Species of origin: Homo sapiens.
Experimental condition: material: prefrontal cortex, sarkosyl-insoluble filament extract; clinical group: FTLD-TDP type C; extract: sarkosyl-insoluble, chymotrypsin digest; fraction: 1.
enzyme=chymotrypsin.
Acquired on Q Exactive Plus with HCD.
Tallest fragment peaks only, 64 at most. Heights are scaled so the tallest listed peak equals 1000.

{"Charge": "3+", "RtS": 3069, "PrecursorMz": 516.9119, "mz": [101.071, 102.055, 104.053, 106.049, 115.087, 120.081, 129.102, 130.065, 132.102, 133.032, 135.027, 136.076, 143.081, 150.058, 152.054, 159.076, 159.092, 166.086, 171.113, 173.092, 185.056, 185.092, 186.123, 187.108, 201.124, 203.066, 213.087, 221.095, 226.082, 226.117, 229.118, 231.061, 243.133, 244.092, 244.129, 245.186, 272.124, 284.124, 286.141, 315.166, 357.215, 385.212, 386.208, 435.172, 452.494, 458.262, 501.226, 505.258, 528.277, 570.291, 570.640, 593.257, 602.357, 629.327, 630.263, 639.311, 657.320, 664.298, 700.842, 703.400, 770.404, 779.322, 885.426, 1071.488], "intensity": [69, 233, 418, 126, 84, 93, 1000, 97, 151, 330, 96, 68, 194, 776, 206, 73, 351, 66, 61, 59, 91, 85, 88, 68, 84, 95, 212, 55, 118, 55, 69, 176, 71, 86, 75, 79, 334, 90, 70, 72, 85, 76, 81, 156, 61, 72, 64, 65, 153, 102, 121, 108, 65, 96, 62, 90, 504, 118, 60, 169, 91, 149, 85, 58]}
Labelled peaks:
m/z 150.058: y1+
m/z 593.257: y5+
m/z 664.298: y6+
m/z 779.322: y7+
m/z 528.277: b4+
m/z 657.320: b5+
m/z 770.404: b6+
m/z 885.426: b7+
m/z 1071.488: b9+
m/z 639.311: b5-H2O+
m/z 102.055: a1+
m/z 629.327: a5+
m/z 315.166: int. ADK
m/z 104.053: immonium M
ID: ERLEELDADKAEM
Chance of being right: 99%
Modified residues: none
Formula: C63H105N17O26S
Precursor error: +0.1 ppm
Explained intensity: 32%
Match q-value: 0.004
Order not shown by the fragments: E1-E4, K10-E12